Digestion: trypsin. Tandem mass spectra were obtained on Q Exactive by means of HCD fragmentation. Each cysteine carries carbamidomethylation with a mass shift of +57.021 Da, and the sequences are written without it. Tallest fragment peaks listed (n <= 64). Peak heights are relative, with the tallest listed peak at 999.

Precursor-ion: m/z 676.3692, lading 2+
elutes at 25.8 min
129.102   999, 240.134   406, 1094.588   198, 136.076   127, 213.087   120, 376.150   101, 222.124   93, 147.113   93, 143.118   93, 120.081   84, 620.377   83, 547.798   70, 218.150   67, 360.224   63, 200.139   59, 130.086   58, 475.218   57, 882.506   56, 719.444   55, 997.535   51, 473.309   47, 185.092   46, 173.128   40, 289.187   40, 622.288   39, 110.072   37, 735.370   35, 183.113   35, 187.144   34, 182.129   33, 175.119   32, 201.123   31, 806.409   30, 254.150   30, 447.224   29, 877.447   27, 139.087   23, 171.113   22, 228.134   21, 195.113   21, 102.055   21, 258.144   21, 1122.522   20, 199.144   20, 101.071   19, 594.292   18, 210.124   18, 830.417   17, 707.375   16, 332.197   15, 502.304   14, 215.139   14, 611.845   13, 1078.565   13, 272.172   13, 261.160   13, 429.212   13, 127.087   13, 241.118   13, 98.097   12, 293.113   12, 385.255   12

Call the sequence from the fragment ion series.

Neutral mass 1350.724 Da (precursor m/z 676.3692, 2+).

y ladder as read from the C-terminus, with water plus a proton (19.018) as the base:
y1 147.113: +128.095 = K
y2 218.150: +71.037 = A
y3 289.187: +71.037 = A
y4 360.224: +71.037 = A
y5 473.309: +113.085 = L/I
y6 620.377: +147.068 = F
y7 719.444: +99.067 = V
y8 882.506: +163.062 = Y
y9 997.535: +115.029 = D
y10 1094.588: +97.053 = P
MH+ exceeds the last y ion by 257.14, corresponding to a mass that would fit E + K, or R + T

From these steps alone: [257.14]PDYVFLAAAK. L is written for L/I.

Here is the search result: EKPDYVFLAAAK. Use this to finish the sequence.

EK weighs 257.138, for the gap of 257.14.
The whole peptide comes to 1350.718 Da, against 1350.724 measured.

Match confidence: very high, 99%
What each peak is:
- y1, 147.11
- y2, 218.15
- y3, 289.19
- y4, 360.22
- y5, 473.31
- y6, 620.38
- y7, 719.44
- y8, 882.51
- y9, 997.54
- y10, 1094.59
- y10++, 547.80
- y11++, 611.85
- b2, 258.14
- y1-H2O, 129.10
- y1-NH3, 130.09
- y2-H2O, 200.14
- y2-NH3, 201.12
- b2-H2O, 240.13
- b2-NH3, 241.12
- a1, 102.06
- int. PD-CO, 185.09
- int. PD, 213.09
- int. FL, 261.16
- int. FLA, 332.20
- int. PDY, 376.15
- int. PDYV, 475.22
- int. PDYVF, 622.29
- int. PDYVFL, 735.37
- imm(F), 120.08
- imm(Y), 136.08